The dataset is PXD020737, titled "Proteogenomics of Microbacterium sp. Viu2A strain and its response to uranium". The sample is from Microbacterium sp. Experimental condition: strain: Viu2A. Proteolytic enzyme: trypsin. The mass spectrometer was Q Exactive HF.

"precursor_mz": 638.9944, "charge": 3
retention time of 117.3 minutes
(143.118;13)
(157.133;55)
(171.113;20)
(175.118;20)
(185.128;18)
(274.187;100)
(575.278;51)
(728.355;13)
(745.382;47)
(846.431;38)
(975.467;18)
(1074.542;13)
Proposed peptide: AIEDGLELVETGLADDVR
Match confidence: 99%
Molecular formula: C81H135N21O32; Calculated monoisotopic mass: 1913.9582 Da; Precursor mass error: +1.7 ppm; Cleavages seen: 8 of 17; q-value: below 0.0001
Labelled peaks: 274.19 y(2), 157.13 a(2), 575.28 y(5), 745.38 y(7), 846.43 y(8), 171.11 internal-GL, 175.12 y(1), 975.47 y(9), 185.13 b(2), 143.12 internal-GL-CO, 1074.54 y(10)